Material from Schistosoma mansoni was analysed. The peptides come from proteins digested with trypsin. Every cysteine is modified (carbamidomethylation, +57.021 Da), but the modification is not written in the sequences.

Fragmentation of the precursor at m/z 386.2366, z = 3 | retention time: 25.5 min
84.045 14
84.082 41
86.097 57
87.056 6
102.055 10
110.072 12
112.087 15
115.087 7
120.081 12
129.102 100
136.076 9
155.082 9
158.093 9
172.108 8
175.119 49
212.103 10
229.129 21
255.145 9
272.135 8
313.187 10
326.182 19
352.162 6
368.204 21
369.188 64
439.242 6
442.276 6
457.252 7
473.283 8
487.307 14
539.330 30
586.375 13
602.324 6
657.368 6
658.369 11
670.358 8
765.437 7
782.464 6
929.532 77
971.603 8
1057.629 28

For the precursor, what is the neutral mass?
It is 1155.688 Da, since (m/z − 1.00728) × 3 gives that value.

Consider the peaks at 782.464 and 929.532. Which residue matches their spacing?
The residue mass of phenylalanine (F) is 147.068, which matches the gap of 147.068.

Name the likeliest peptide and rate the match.
VKFSRPVAPR, near certain

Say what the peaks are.
- 84.082: Imm-K-NH3
- 112.087: Imm-R-NH3
- 120.081: Imm-F
- 158.093: y(1)-NH3
- 172.108: y(3)++
- 175.119: y(1)
- 255.145: y(2)-NH3
- 326.182: y(3)-NH3
- 442.276: y(4)
- 539.330: y(5)
- 765.437: y(7)-NH3
- 782.464: y(7)
- 929.532: y(8)
- 1057.629: y(9)

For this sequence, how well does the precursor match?
The deviation from the calculated m/z of 386.2365 is +0.3 ppm.